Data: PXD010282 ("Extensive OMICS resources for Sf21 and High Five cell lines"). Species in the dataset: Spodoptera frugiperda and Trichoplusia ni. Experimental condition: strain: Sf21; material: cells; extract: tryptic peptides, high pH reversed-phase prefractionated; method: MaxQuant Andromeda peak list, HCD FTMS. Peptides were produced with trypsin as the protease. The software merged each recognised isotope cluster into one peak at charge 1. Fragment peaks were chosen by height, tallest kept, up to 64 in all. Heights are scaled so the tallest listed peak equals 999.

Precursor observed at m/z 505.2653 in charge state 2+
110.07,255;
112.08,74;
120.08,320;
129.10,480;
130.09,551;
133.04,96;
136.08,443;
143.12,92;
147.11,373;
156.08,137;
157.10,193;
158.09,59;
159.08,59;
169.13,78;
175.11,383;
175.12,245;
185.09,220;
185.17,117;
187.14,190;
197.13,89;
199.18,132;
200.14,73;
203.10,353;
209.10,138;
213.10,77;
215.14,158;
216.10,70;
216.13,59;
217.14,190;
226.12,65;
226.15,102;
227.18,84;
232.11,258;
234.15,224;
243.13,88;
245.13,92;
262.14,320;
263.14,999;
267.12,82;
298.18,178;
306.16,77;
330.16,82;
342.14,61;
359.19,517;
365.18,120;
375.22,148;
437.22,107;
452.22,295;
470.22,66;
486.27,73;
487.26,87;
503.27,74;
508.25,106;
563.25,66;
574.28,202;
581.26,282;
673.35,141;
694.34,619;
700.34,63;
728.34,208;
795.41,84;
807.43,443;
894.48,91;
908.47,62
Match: TTILESMSK
Conf.: 0.99
Modified residues: none
Formula: C42H76N10O16S
Matched intensity: 39%
Cleavages seen: 8 of 8
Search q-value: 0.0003
Observed mass: 1008.516 Da
Assignments:
110.07,255 "unassigned";
112.08,74 "unassigned";
120.08,320 "unassigned";
129.10,480 "y1-H2O";
130.09,551 "y1-NH3";
133.04,96 "unassigned";
136.08,443 "unassigned";
143.12,92 "unassigned";
147.11,373 "y1";
156.08,137 "unassigned";
157.10,193 "unassigned";
158.09,59 "unassigned";
159.08,59 "unassigned";
169.13,78 "unassigned";
175.11,383 "a2";
175.12,245 "unassigned";
185.09,220 "b2-H2O";
185.17,117 "unassigned";
187.14,190 "unassigned";
197.13,89 "unassigned";
199.18,132 "unassigned";
200.14,73 "unassigned";
203.10,353 "b2";
209.10,138 "unassigned";
213.10,77 "unassigned";
215.14,158 "unassigned";
216.10,70 "unassigned";
216.13,59 "y2-H2O";
217.14,190 "unassigned";
226.12,65 "unassigned";
226.15,102 "unassigned";
227.18,84 "unassigned";
232.11,258 "unassigned";
234.15,224 "y2";
243.13,88 "unassigned";
245.13,92 "unassigned";
262.14,320 "unassigned";
263.14,999 "unassigned";
267.12,82 "unassigned";
298.18,178 "b3-H2O";
306.16,77 "unassigned";
330.16,82 "internal LES";
342.14,61 "unassigned";
359.19,517 "unassigned";
365.18,120 "y3";
375.22,148 "unassigned";
437.22,107 "unassigned";
452.22,295 "y4";
470.22,66 "unassigned";
486.27,73 "unassigned";
487.26,87 "unassigned";
503.27,74 "unassigned";
508.25,106 "unassigned";
563.25,66 "y5-H2O";
574.28,202 "unassigned";
581.26,282 "y5";
673.35,141 "unassigned";
694.34,619 "y6";
700.34,63 "unassigned";
728.34,208 "unassigned";
795.41,84 "unassigned";
807.43,443 "y7";
894.48,91 "unassigned";
908.47,62 "y8"